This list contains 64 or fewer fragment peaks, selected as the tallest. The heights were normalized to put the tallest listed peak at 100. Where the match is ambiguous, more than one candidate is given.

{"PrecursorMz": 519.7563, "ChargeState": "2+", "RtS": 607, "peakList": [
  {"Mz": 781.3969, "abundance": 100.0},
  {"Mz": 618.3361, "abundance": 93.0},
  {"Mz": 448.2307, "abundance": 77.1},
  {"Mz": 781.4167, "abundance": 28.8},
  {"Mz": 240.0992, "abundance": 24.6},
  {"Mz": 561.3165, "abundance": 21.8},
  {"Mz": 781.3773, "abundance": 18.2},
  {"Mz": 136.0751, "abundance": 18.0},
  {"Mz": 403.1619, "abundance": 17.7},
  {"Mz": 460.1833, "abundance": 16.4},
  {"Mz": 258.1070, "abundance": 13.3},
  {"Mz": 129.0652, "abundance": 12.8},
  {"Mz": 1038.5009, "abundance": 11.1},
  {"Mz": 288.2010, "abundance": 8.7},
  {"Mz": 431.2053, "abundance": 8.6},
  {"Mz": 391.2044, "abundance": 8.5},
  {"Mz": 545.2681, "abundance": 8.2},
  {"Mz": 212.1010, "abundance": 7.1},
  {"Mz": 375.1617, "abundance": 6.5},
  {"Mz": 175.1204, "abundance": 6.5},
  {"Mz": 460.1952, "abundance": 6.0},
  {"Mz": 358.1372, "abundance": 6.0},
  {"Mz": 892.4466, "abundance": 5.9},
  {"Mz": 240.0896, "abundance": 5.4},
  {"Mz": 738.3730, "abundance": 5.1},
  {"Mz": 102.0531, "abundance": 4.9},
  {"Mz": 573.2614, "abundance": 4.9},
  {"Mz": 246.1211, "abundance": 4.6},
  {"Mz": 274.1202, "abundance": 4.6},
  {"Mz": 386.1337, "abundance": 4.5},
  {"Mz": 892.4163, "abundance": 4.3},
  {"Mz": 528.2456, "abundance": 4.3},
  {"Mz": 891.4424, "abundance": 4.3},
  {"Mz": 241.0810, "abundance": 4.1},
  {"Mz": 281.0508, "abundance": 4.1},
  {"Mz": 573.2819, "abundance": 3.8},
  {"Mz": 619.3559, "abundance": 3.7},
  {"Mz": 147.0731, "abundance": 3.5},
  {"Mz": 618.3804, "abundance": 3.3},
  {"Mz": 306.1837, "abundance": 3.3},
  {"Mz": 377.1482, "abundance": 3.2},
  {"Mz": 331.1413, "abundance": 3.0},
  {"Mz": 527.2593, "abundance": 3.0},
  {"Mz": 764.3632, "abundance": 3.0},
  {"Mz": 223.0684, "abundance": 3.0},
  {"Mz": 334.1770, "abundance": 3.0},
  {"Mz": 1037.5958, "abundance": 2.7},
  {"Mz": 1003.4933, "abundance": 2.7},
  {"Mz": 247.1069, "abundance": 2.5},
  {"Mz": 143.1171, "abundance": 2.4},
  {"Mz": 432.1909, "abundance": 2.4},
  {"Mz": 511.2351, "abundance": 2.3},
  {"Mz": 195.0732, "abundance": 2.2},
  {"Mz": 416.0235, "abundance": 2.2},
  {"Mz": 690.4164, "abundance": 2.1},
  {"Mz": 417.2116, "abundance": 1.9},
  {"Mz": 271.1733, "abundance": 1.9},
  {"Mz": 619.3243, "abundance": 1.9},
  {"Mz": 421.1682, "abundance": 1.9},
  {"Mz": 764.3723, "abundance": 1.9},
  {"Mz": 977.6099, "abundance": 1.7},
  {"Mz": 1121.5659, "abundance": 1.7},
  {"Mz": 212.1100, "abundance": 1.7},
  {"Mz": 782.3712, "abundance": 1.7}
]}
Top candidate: EQYGLC[Carbamidomethyl]LR
Posterior probability: 50%
Lower-ranked matches: EQYGIC[Carbamidomethyl]LR [50%]
The sequence fits with Ile and with Leu.
Measured neutral mass: 1037.498 Da
Peaks accounted for (best match): 102.0531 a1, 136.0751 immonium Y, 175.1204 y1, 240.0992 b2-H2O, 241.0810 b2-NH3, 258.1070 b2, 271.1733 y2-NH3, 274.1202 int(LC[Carbamidomethyl]), 288.2010 y2, 331.1413 int(GLC[Carbamidomethyl]), 334.1770 int(YGL), 391.2044 y6++, 403.1619 b3-H2O, 421.1682 b3, 431.2053 y3-NH3, 448.2307 y3, 460.1833 b4-H2O, 511.2351 parent-NH3++, 561.3165 y4, 573.2614 b5-H2O, 618.3361 y5, 764.3723 y6-NH3, 781.3969 y6, 1038.5009 parent

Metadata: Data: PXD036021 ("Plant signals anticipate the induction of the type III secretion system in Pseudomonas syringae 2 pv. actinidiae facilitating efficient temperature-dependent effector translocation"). Organism of origin: Pseudomonas syringae. Enzyme: trypsin. MS/MS acquired on TripleTOF 5600.